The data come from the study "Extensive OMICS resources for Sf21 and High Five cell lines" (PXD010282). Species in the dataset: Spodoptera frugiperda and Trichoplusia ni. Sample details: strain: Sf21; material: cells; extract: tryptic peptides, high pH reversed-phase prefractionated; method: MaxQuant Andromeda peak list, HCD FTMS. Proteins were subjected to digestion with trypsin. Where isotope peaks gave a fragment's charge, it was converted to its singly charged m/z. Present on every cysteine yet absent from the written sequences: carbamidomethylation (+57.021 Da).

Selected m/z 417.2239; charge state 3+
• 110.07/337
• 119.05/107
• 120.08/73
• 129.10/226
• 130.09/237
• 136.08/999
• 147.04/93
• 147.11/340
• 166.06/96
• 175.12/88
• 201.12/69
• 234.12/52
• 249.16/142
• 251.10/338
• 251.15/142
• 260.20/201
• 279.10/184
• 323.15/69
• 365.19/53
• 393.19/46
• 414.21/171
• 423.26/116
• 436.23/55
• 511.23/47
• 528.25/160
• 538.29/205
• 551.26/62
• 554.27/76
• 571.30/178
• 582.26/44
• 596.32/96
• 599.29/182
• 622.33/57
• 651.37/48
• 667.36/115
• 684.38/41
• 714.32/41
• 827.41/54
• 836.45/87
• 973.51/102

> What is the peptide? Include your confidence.
YIHNALDYIK, 99%

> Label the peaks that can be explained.
147.11 [y1]; 260.20 [y2]; 423.26 [y3]; 538.29 [y4]; 651.37 [y5]; 836.45 [y7]; 973.51 [y8]; 414.21 [b3]; 528.25 [b4]; 599.29 [b5]; 827.41 [b7]; 129.10 [y1-H2O]; 130.09 [y1-NH3]; 511.23 [b4-NH3]; 582.26 [b5-NH3]; 249.16 [a2]; 571.30 [a5]; 251.10 [DY-CO internal]; 251.15 [IH internal]; 279.10 [DY internal]; 323.15 [HNA internal]; 365.19 [IHN internal]; 436.23 [IHNA internal]; 110.07 [imm(H)]; 136.08 [imm(Y)]

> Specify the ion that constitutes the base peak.
The annotation at m/z 136.08 is imm(Y), which stands for the immonium ion of tyrosine.

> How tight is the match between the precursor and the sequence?
m/z (calc) = 417.2240; error = -0.3 ppm.